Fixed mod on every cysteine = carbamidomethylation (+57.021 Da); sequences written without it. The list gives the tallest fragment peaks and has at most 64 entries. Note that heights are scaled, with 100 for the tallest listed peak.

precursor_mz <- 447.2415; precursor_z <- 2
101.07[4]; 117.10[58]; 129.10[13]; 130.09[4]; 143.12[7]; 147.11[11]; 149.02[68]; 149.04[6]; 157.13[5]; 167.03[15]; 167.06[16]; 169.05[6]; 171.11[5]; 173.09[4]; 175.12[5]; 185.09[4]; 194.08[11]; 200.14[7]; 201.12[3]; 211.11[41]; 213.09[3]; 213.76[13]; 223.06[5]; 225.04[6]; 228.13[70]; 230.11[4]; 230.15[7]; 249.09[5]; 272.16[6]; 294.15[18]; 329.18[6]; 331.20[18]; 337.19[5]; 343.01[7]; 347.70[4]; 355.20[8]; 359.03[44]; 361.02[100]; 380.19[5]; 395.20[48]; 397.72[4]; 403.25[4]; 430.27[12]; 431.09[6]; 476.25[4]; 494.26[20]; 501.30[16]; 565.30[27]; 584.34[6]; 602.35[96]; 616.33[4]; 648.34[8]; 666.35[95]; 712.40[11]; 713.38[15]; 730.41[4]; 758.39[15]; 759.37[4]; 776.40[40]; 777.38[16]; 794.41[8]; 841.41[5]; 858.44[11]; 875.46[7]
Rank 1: VQTAVTM(ox)K
Conf.: 99%
Mods: oxidation on M7 | Chemical formula: C37H68N10O13S | Error: -0.4 ppm | Intensity explained: 54% | Cleavages seen: 7 of 7 | Protein match: Charged multivesicular body protein 1a (CHMP1A, Q9HD42) | Position in protein: 76-83 | Measured neutral mass: 892.468 Da
Peak labels:
101.07[4] = immonium Q; 117.10[58] = n/a; 129.10[13] = y1-H2O; 130.09[4] = y1-NH3; 143.12[7] = n/a; 147.11[11] = y1; 149.02[68] = n/a; 149.04[6] = n/a; 157.13[5] = n/a; 167.03[15] = n/a; 167.06[16] = n/a; 169.05[6] = n/a; 171.11[5] = n/a; 173.09[4] = n/a; 175.12[5] = n/a; 185.09[4] = n/a; 194.08[11] = n/a; 200.14[7] = a2; 201.12[3] = n/a; 211.11[41] = b2-NH3; 213.09[3] = n/a; 213.76[13] = n/a; 223.06[5] = n/a; 225.04[6] = n/a; 228.13[70] = b2; 230.11[4] = n/a; 230.15[7] = y2-CH4SO; 249.09[5] = n/a; 272.16[6] = int(TAV); 294.15[18] = y2; 329.18[6] = b3; 331.20[18] = y3-CH4SO; 337.19[5] = n/a; 343.01[7] = n/a; 347.70[4] = n/a; 355.20[8] = n/a; 359.03[44] = n/a; 361.02[100] = n/a; 380.19[5] = n/a; 395.20[48] = y3; 397.72[4] = n/a; 403.25[4] = n/a; 430.27[12] = y4-CH4SO; 431.09[6] = n/a; 476.25[4] = y4-H2O; 494.26[20] = y4; 501.30[16] = y5-CH4SO; 565.30[27] = y5; 584.34[6] = n/a; 602.35[96] = y6-CH4SO; 616.33[4] = n/a; 648.34[8] = y6-H2O; 666.35[95] = y6; 712.40[11] = n/a; 713.38[15] = n/a; 730.41[4] = y7-CH4SO; 758.39[15] = n/a; 759.37[4] = n/a; 776.40[40] = y7-H2O; 777.38[16] = y7-NH3; 794.41[8] = y7; 841.41[5] = n/a; 858.44[11] = n/a; 875.46[7] = n/a

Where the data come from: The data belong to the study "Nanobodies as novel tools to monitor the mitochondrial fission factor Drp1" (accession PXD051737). The sample was sourced from Homo sapiens. Sample conditions: strain: U2OS; material: cell lysate pull-down (bound fraction); extract: nanotrap immunoprecipitation. Proteolysis was carried out with trypsin. MS instrument: Q Exactive HF. Processing: isotope clusters collapsed and converted to charge 1; other peaks left as measured.